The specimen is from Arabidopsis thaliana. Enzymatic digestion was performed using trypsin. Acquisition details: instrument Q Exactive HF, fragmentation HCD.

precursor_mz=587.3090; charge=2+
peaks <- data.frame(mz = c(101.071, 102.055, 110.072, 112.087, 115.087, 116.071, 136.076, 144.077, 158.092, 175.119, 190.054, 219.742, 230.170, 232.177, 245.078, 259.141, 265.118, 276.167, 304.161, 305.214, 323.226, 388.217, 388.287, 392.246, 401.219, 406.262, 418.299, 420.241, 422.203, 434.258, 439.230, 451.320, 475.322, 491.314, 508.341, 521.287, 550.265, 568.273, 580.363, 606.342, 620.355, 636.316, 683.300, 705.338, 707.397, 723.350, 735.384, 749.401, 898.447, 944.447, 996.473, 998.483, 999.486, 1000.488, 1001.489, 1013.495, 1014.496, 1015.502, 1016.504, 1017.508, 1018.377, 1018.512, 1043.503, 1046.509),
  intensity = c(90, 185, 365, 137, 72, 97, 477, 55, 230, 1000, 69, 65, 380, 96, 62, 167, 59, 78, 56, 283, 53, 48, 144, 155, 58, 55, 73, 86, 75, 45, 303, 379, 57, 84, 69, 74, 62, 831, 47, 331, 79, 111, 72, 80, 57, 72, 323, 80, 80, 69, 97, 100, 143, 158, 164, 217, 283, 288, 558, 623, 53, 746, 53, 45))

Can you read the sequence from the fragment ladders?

The precursor ion at m/z 587.3090 carries charge 2+, so its neutral mass is 1172.603 Da.

y ions, from the C-terminus, starting at water plus a proton (19.018):
y1 175.119: +156.101 = R
y2 276.167: +101.048 = T
y3 439.230: +163.063 = Y
y4 568.273: +129.043 = E
y5 683.300: +115.027 = D
MH+ minus the last y ion: 490.31 = a gap that may be S + V, after taking off the terminal +304.21 (this step gives no order)

In the b series, reading runs from the N-terminus and begins at a proton (1.007):
b1 392.246: +391.239 = S with the terminal +304.21
b2 491.314: +99.068 = V
b3 606.342: +115.028 = D
b4 735.384: +129.042 = E
b5 898.447: +163.063 = Y
b6 999.486: +101.039 = T
Beyond the last b ion, up to the whole peptide (MH+, less water): 156.11 = R

The matched peptide reads (tmtpro)-SVDEYTR and has a calculated mass of 1172.600 Da.

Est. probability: 0.99
Interpreted peaks: 102.055 (Imm-E) | 112.087 (Imm-R-NH3) | 136.076 (Imm-Y) | 158.092 (y1-NH3) | 175.119 (y1) | 259.141 (y2-NH3) | 276.167 (y2) | 305.214 (cleaved tag) | 392.246 (b1) | 422.203 (y3-NH3) | 439.230 (y3) | 491.314 (b2) | 550.265 (y4-H2O) | 568.273 (y4) | 606.342 (b3) | 683.300 (y5) | 735.384 (b4) | 898.447 (b5) | 999.486 (b6) | 1000.488 (b6 13C) | 1001.489 (b6 13C2)